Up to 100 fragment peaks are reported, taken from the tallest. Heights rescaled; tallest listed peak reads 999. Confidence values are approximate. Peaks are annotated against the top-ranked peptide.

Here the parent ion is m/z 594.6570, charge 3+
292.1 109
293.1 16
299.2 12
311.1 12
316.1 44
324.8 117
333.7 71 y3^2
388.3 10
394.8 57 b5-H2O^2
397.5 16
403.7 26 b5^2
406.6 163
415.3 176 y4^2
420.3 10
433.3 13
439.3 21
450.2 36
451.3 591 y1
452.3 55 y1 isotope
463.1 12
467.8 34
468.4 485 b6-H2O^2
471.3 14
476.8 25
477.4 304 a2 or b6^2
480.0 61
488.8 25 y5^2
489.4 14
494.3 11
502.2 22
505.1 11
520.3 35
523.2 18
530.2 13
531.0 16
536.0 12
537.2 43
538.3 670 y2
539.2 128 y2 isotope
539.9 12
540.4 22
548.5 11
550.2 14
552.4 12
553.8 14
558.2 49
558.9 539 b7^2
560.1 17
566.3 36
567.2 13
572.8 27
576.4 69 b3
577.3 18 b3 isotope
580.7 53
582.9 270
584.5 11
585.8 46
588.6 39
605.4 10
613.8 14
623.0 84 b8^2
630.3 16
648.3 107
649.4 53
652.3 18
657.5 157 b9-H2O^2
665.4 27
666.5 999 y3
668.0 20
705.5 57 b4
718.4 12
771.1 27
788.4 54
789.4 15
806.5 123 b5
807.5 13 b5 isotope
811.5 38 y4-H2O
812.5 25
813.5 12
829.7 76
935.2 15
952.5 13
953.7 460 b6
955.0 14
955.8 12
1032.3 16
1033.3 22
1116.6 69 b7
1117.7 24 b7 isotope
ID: [TMTpro]-AEAETFYQSK[TMTpro]
Posterior probability: 99%
Mods: a TMTpro tag on the N-terminus and a TMTpro tag on K10; Molecular formula: C68[13C]14H126N14[15N]4O25; Monoisotopic mass: 1780.9493 Da; Precursor error: -0.1 ppm; Cleavages seen: 7 of 9; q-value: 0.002; Stretches of unproven order: A1-A3

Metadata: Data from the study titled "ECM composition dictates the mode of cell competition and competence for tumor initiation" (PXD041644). The sample analysed here came from Mus musculus. Sample details: material: dermis. Protein digestion was performed with trypsin. Run on Orbitrap Fusion Lumos, fragmented with CID. Fragment tolerance: 0.5 m/z.